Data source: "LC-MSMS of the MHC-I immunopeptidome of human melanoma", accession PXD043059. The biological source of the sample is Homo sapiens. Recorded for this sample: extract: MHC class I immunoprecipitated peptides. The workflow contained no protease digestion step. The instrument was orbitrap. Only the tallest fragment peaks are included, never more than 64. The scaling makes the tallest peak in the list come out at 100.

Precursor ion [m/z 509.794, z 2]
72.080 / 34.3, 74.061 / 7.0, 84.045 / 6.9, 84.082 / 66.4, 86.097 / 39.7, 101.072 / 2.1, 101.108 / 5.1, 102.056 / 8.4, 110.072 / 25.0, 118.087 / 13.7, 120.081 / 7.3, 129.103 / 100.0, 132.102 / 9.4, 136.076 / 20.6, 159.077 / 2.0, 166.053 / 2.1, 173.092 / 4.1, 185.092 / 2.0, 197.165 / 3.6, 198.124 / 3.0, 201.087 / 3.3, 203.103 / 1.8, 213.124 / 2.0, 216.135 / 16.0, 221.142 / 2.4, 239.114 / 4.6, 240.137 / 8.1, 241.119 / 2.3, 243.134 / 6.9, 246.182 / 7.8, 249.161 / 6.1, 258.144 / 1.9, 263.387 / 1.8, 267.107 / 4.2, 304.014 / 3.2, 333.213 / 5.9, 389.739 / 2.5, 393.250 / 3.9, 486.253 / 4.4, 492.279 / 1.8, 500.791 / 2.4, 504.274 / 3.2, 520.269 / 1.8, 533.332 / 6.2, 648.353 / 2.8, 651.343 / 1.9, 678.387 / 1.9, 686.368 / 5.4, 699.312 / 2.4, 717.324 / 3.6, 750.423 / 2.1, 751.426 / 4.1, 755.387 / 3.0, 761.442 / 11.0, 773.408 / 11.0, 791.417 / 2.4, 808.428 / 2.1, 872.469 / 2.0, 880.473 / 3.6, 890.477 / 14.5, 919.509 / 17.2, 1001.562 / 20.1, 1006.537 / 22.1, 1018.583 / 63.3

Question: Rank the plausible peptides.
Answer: KELDSLSKV (prob. 0.99)

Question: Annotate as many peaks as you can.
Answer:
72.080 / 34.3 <imm(V)>, 74.061 / 7.0 <none>, 84.045 / 6.9 <imm(E-H2O)>, 84.082 / 66.4 <imm(K-NH3)>, 86.097 / 39.7 <imm(L/I)>, 101.072 / 2.1 <none>, 101.108 / 5.1 <a1>, 102.056 / 8.4 <imm(E)>, 110.072 / 25.0 <none>, 118.087 / 13.7 <y1>, 120.081 / 7.3 <none>, 129.103 / 100.0 <none>, 132.102 / 9.4 <none>, 136.076 / 20.6 <none>, 159.077 / 2.0 <none>, 166.053 / 2.1 <none>, 173.092 / 4.1 <none>, 185.092 / 2.0 <none>, 197.165 / 3.6 <none>, 198.124 / 3.0 <none>, 201.087 / 3.3 <none>, 203.103 / 1.8 <none>, 213.124 / 2.0 <none>, 216.135 / 16.0 <none>, 221.142 / 2.4 <none>, 239.114 / 4.6 <none>, 240.137 / 8.1 <b2-H2O>, 241.119 / 2.3 <b2-NH3>, 243.134 / 6.9 <none>, 246.182 / 7.8 <y2>, 249.161 / 6.1 <none>, 258.144 / 1.9 <b2>, 263.387 / 1.8 <none>, 267.107 / 4.2 <none>, 304.014 / 3.2 <none>, 333.213 / 5.9 <y3>, 389.739 / 2.5 <none>, 393.250 / 3.9 <none>, 486.253 / 4.4 <b4>, 492.279 / 1.8 <none>, 500.791 / 2.4 <precursor-H2O^2>, 504.274 / 3.2 <none>, 520.269 / 1.8 <none>, 533.332 / 6.2 <y5>, 648.353 / 2.8 <y6>, 651.343 / 1.9 <none>, 678.387 / 1.9 <none>, 686.368 / 5.4 <b6>, 699.312 / 2.4 <none>, 717.324 / 3.6 <none>, 750.423 / 2.1 <none>, 751.426 / 4.1 <none>, 755.387 / 3.0 <b7-H2O>, 761.442 / 11.0 <y7>, 773.408 / 11.0 <b7>, 791.417 / 2.4 <none>, 808.428 / 2.1 <none>, 872.469 / 2.0 <y8-H2O>, 880.473 / 3.6 <none>, 890.477 / 14.5 <y8>, 919.509 / 17.2 <none>, 1001.562 / 20.1 <none>, 1006.537 / 22.1 <none>, 1018.583 / 63.3 <precursor>

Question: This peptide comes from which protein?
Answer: Histone-lysine N-methyltransferase SETD2 (SETD2, Q9BYW2), residues 650 to 658.

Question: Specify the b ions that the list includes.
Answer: b2, b4, b6 and b7.

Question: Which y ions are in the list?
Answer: y1, y2, y3, y5, y6, y7 and y8.